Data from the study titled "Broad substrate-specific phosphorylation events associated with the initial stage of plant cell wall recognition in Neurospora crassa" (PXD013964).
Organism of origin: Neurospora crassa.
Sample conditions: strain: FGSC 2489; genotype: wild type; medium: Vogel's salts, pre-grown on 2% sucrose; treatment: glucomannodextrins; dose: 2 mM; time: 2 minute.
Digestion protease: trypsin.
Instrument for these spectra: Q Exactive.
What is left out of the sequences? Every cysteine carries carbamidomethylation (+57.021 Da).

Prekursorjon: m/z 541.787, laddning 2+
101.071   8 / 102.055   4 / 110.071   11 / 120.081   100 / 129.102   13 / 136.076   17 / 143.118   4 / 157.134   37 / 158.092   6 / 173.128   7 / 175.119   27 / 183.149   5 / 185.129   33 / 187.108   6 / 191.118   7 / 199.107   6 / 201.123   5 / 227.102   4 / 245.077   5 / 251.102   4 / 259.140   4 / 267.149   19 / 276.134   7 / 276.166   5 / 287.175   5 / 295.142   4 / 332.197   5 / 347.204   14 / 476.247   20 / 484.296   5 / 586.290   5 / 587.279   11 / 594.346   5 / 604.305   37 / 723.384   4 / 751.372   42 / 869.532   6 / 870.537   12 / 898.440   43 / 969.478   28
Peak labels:
175.119  y1
276.166  y2
347.204  y3
476.247  y4
604.305  y5
751.372  y6
898.440  y7
969.478  y8
185.129  b2
332.197  b3
158.092  y1-NH3
259.140  y2-NH3
586.290  y5-H2O
587.279  y5-NH3
157.134  a2
267.149  int. FF-CO
276.134  int. FQ
295.142  int. FF
101.071  immonium Q
102.055  immonium E
120.081  immonium F
Best candidate: IAFFQEATR (confident)
PTMs: none
Molecular formula: C50H75N13O14
Calculated monoisotopic mass: 1081.5556 Da
Cleavages seen: 8 of 8
Protein: Translation machinery-associated protein 16 (NCU06088, Q7S484)
Residues: 61-69
Organism: Neurospora crassa
Measured neutral mass: 1081.559 Da